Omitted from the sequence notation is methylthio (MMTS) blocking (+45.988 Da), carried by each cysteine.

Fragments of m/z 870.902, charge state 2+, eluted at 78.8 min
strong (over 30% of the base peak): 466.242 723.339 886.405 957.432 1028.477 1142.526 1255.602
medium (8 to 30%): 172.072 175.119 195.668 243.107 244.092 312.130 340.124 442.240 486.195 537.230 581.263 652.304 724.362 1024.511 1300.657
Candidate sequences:
1. GNANELNAAYAADGYAR: 0.99
Mods: none
Chemical formula: C73H109N23O27
Calculated monoisotopic mass: 1739.7863 Da
Matched intensity: 88%
Bonds covered: 12 of 16
Peptide ends: one end was not made by the enzyme
Order not fixed by the main ion series: G1-N2, N4-E5, G14-A16
What each peak is:
175.119 y1
466.242 y4
581.263 y5
652.304 y6
723.339 y7
886.405 y8
957.432 y9
1028.477 y10
1142.526 y11
1255.602 y12
172.072 b2
243.107 b3
486.195 b5
340.124 b4-NH3
244.092 internal-NE

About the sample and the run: Sample from Saccharomyces cerevisiae. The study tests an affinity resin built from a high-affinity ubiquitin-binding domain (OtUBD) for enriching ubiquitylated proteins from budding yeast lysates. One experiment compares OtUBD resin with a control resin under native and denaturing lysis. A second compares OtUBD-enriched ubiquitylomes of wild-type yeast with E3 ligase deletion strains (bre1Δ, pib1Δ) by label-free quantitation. The sample: material: whole cell lysate, affinity pulldown eluate; medium: YPD; time: mid-exponential phase. Proteolytic enzyme: trypsin. Acquisition was done on Q Exactive.